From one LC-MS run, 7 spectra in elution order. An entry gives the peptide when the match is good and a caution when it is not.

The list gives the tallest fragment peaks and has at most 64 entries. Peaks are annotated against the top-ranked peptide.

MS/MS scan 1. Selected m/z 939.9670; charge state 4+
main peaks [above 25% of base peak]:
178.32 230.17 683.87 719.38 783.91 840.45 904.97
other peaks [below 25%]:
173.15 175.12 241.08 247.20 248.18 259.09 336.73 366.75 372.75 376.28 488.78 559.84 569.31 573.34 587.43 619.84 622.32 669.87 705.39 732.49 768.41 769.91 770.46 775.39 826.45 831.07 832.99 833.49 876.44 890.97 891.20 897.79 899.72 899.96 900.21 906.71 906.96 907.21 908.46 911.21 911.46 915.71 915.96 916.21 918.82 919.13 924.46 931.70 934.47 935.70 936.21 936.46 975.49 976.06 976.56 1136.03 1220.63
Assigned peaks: y1 175.12, intact tag 230.17, y4++ 366.75, y6++ 488.78, b1 587.43, b7++ 622.32, y4 732.49, y11++ 768.41, b4-NH3 911.46, precursor-NH3++++ 935.70, y15-NH3++ 975.49, y6 976.56, y8 1220.63
Assignment: [+229.1629]-K[+229.1629]S[+79.9663]SSSVQ[+0.9840]LMESSESTNTTIEDEDTK[+229.1629]VR
Assignment confidence: outside chance, 20%
Other candidates: [+229.1629]-K[+229.1629]S[+79.9663]SSSVQLMESSESTN[+0.9840]TTIEDEDTK[+229.1629]VR [outside chance, 20%]; [+229.1629]-K[+229.1629]SS[+79.9663]SSVQLMESSESTNTTIEDEDTK[+229.1629]VR selected as M+1 [outside chance, 5%]; [+229.1629]-K[+229.1629]SSS[+79.9663]SVQLMESSESTNTTIEDEDTK[+229.1629]VR selected as M+1 [outside chance, 5%]
Measured neutral mass: 3755.839 Da

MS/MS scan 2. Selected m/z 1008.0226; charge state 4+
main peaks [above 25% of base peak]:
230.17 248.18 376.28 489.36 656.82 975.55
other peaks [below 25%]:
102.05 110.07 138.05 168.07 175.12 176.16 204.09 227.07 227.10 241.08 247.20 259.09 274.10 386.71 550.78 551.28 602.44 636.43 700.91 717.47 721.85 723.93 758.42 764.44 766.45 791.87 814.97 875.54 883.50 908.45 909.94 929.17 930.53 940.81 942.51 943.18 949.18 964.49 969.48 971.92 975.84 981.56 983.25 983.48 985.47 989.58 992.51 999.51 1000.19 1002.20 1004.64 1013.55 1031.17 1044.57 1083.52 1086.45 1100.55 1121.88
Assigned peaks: E immonium 102.05, intact tag 230.17, int(SAD) 274.10, y1 376.28, b4++ 386.71, y2 489.36, b7++ 550.78, b7++ iso1 551.28, y3 602.44, b9++ 656.82, y4 717.47, y6 875.54, y7 989.58, b7-NH3 1083.52, b7 1100.55
Assignment: [+229.1629]-QREEQAEPDGT[+79.9663]EVADK[+229.1629]AAYLQGLNSADLLK[+229.1629] selected as M+2
Assignment confidence: uncertain, 55%
Other candidates: [+229.1629]-QREEQAEPDGTEVADK[+229.1629]AAY[+79.9663]LQGLNSADLLK[+229.1629] selected as M+2 [outside chance, 35%]
Source protein: Myosin-2 (Myh2, G3UW82) | Organism: Mus musculus | Measured neutral mass: 4028.061 Da (M+2 peak)

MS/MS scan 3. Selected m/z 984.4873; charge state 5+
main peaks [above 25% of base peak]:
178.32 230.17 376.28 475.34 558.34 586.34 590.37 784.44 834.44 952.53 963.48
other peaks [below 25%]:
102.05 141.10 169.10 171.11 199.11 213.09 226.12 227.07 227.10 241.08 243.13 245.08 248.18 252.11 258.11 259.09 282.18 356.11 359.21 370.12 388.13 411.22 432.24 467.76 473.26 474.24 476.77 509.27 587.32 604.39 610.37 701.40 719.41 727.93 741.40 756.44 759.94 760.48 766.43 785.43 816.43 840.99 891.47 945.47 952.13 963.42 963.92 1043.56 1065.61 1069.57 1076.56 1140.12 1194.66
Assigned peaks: E immonium 102.05, int(PA-CO) 141.10, int(PA) 169.10, int(PT-CO) 171.11, int(PT) 199.11, int(PD) 213.09, int(PQ) 226.12, int(ED-H2O) 227.07, int(EP) 227.10, intact tag 230.17, int(LE) 243.13, int(ED) 245.08, int(HN) 252.11, int(PAL) 282.18, b1 359.21, y1 376.28, int(PALE) 411.22, b2 473.26, y2 475.34, a3 558.34, b3 586.34, y3 590.37, y4-H2O 701.40, y4 719.41, a5 756.44, b5-H2O 766.43, b5 784.44, y5-H2O 816.43, y5 834.44, y6-H2O 945.47, b7 952.53, y6 963.48, b8 1065.61, y7 1076.56, b9 1194.66
Assignment: [+229.1629]-ENIPTPALEPQTTVIHNPDGNK[+229.1629]ES[+79.9663]TESSNTTIEDEDVK[+229.1629] selected as M+1
Assignment confidence: outside chance, 15%
Other candidates: [+229.1629]-ENIPTPALEPQTTVIHNPDGNK[+229.1629]ESTES[+79.9663]SNTTIEDEDVK[+229.1629] selected as M+1 [outside chance, 10%]; [+229.1629]-ENIPTPALEPQTTVIHNPDGNK[+229.1629]ESTESS[+79.9663]NTTIEDEDVK[+229.1629] selected as M+1 [outside chance, 10%]; [+229.1629]-ENIPTPALEPQTT[+79.9663]VIHNPDGNK[+229.1629]ESTESSNTTIEDEDVK[+229.1629] selected as M+1 [outside chance, 10%]
Measured neutral mass: 4917.400 Da (M+1 peak)

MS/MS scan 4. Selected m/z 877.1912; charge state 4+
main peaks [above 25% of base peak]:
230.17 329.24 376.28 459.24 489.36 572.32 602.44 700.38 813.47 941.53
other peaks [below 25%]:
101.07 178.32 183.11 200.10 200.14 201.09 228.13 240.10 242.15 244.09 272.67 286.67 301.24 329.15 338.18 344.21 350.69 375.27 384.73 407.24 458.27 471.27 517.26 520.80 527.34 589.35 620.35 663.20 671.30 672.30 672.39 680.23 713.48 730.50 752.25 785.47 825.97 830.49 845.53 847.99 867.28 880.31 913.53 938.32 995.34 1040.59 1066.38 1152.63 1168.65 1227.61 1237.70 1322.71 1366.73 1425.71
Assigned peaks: Q immonium 101.07, int(QA) 200.10, int(QV-CO) 200.14, int(AE) 201.09, int(QV) 228.13, intact tag 230.17, int(LQ) 242.15, int(QD) 244.09, int(QAE) 329.15, b1 344.21, y1 376.28, b2 459.24, y2 489.36, b3 572.32, y3 602.44, a4 672.39, b4 700.38, y4-NH3 713.48, y4 730.50, a5 785.47, b5 813.47, y5 845.53, a6 913.53, b6 941.53, b7 1040.59, y7 1152.63, b8 1168.65
Assignment: [+229.1629]-NDLQLQVQAEQDNLADAEERC[+47.9847]DQLIK[+229.1629]
Assignment confidence: probable, 85%
Other candidates: nothing close
Bonds covered: 14 of 25 | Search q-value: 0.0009 | Source protein: Myosin-7 (Myh7, Q91Z83) | Organism: Mus musculus | Measured neutral mass: 3504.736 Da

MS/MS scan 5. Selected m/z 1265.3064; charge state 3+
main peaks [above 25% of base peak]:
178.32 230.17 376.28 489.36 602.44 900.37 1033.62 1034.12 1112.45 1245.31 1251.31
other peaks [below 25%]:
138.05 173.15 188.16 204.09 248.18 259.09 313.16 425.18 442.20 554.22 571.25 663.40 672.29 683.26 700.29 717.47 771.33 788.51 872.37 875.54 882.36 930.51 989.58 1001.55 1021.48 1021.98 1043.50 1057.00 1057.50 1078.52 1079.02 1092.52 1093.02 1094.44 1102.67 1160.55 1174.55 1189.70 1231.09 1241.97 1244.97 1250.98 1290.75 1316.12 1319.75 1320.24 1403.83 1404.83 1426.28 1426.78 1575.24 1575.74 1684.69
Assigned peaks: intact tag 230.17, y1 376.28, y2 489.36, y3 602.44, y4 717.47, y5 788.51, y6 875.54, y7 989.58, y8 1102.67
Assignment: [+229.1629]-EEQAEPDGTEEADK[+229.1629]SAY[+79.9663]LMGLNSADLLK[+229.1629] selected as M+2
Assignment confidence: uncertain, 45%
Other candidates: [+229.1629]-EEQAEPDGT[+79.9663]EEADK[+229.1629]SAYLMGLNSADLLK[+229.1629] selected as M+2 [outside chance, 35%]; [+229.1629]-EEQAEPDGTEEADK[+229.1629]S[+79.9663]AYLMGLNSADLLK[+229.1629] selected as M+2 [outside chance, 10%]
Source protein: Myosin-7 (Myh7, Q91Z83) | Organism: Mus musculus | Measured neutral mass: 3792.897 Da (M+2 peak)

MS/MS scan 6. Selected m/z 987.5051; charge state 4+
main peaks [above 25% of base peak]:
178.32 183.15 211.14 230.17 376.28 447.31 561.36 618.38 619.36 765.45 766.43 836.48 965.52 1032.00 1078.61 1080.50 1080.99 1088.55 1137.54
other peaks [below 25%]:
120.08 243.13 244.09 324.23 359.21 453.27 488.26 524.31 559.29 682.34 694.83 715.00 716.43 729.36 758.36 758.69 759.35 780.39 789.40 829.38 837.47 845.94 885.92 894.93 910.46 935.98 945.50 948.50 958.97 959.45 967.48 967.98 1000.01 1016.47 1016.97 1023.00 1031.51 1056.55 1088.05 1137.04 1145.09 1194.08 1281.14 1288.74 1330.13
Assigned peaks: F immonium 120.08, int(PL-CO) 183.15, int(PL) 211.14, intact tag 230.17, int(LE) 243.13, int(DQ) 244.09, int(PLL) 324.23, b1 359.21, y1 376.28, y2 447.31, int(PLLE) 453.27, b2 488.26, int(PLLEA) 524.31, b3 559.29, y3 561.36, y4 618.38, b8++ 694.83, b5-H3PO4 729.36, b9++ 759.35, y5 765.45, b11-H3PO4++ 789.40, b11-H2O++ 829.38, y6 836.48, y14++ 837.47, b12-H3PO4++ 845.94, b12-H2O++ 885.92, b12++ 894.93, b13-H3PO4++ 910.46, y7-NH3 948.50, b13++ 959.45, y7 965.52, b14-H3PO4++ 967.98, b14++ 1016.97, b15-H3PO4++ 1032.00, y8 1078.61, b15++ 1080.99, b16-H3PO4++ 1088.55, b16++ 1137.54, b17-H3PO4++ 1145.09, b17++ 1194.08, b20-H3PO4++ 1281.14, y10 1288.74, b20++ 1330.13
Assignment: [+229.1629]-EEATS[+79.9663]GK[+229.1629]M[+15.9949]Q[+0.9840]GTLEDQIISANPLLEAFGNAK[+229.1629]
Assignment confidence: probable, 90%
Other candidates: nothing close
Bonds covered: 20 of 29 | Measured neutral mass: 3945.991 Da

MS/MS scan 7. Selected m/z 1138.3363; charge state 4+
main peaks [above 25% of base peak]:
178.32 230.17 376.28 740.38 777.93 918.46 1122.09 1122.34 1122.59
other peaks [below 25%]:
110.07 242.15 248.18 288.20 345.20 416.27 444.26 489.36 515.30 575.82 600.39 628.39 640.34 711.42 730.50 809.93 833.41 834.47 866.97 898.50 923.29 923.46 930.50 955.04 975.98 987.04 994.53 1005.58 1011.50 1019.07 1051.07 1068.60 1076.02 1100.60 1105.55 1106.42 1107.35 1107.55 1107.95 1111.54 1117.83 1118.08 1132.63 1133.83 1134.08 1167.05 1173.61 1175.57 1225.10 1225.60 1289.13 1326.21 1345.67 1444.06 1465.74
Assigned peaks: intact tag 230.17, int(GLA) 242.15, y1 376.28, y2 489.36, y7++ 575.82, y8++ 640.34, y4 730.50, y10++ 740.38, y12++ 833.41, y14++ 918.46, y15++ 975.98, y6 994.53, y16++ 1011.50, b14++ 1051.07, y17++ 1076.02, y18++ 1111.54, precursor-NH3++++ 1133.83, precursor-NH3++++ iso1 1134.08, y19-NH3++ 1167.05, y19++ 1175.57, y20++ 1225.10, y20++ iso1 1225.60, y21++ 1289.13, y22++ 1345.67
Assignment: [+229.1629]-MVALMQEK[+229.1629]NDLQLQVQAEADGLADAEERC[+45.9877]DQLIK[+229.1629] selected as M+1
Assignment confidence: secure, 98%
Other candidates: nothing close
Bonds covered: 17 of 33 | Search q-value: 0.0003 | Source protein: Myosin-4 (Myh4, Q5SX39) | Organism: Mus musculus | Measured neutral mass: 4549.316 Da (M+1 peak)

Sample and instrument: The sample is from Mus musculus. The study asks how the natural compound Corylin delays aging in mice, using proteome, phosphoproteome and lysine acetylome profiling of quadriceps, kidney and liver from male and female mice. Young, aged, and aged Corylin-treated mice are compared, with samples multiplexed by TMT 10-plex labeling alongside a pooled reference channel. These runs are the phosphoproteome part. Experimental condition: strain: C57BL/6J; material: quadriceps muscle; extract: TiO2 phosphopeptide enrichment (acetyl-lysine flow-through); sex: male; mixed groups: young, aged, aged + Corylin, pooled reference. Digestion enzyme: trypsin. Instrument = Orbitrap Fusion Lumos.